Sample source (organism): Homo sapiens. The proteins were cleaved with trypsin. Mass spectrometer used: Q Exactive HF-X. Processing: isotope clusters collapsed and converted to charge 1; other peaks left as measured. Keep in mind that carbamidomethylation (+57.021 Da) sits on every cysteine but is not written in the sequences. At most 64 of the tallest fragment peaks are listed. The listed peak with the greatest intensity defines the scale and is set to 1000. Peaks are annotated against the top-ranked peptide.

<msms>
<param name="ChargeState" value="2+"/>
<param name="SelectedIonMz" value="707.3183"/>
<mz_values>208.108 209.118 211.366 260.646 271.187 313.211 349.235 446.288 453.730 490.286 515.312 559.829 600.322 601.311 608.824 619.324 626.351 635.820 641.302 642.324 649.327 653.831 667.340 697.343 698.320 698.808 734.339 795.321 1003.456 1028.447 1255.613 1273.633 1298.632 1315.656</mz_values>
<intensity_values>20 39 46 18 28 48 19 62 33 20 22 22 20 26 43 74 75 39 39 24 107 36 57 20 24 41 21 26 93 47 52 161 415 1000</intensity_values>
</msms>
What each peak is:
- 490.286: y4
- 619.324: y5 +E
- 734.339: y6 +D
- 313.211: b2 +RR
- 795.321: b6
- 601.311: y5-H2O
- 1003.456: y9-H3PO4
- 697.343: b6-H3PO4
- 698.320: parent-H2O++
- 698.808: parent-NH3++
Peptide call: RRS(ph)AEDELAMR (90%)
Calculated mass: 1412.6232 Da
Precursor mass error: -0.8 ppm
Bonds covered: 4 of 10
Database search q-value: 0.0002
Protein: Exosome complex component RRP4 (EXOSC2, Q13868)
Position in protein: 122-132
Taxon: Homo sapiens
Measured neutral mass: 1412.622 Da
Order not shown by the fragments: S3-E5, L8-R11